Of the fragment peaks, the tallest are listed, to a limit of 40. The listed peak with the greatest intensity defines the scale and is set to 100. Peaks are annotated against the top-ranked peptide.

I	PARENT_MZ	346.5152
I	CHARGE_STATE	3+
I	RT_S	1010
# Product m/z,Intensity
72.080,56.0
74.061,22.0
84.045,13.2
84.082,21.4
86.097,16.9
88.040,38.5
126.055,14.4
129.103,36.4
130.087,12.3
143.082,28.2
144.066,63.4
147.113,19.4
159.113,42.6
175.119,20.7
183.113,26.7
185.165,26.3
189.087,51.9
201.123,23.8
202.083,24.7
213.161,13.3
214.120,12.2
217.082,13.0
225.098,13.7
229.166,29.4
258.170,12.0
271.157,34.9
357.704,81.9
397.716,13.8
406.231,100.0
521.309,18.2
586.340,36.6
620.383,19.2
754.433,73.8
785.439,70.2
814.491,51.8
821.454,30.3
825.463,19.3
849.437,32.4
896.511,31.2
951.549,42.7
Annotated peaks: Imm-V 72.080, y1++ 74.061, Imm-K-NH3 84.082, a1 88.040, y1-H2O 129.103, y1-NH3 130.087, y1 147.113, a2 189.087, b2 217.082, y4 521.309, y5 620.383, y7 821.454
Proposed peptide: DTSNVM[+15.9949]VKK
Confidence: high, 99%
Mods: oxidation on M6
Elemental formula: C42H76N12O16S
Precursor error: +1.4 ppm
Bonds covered: 4 of 8
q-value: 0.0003
Neutral mass: 1036.524 Da

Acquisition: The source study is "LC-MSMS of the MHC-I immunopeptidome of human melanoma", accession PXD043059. This one is from Homo sapiens. Recorded for this sample: extract: MHC class I immunoprecipitated peptides. There was no protease digestion in this experiment. Instrument used: orbitrap.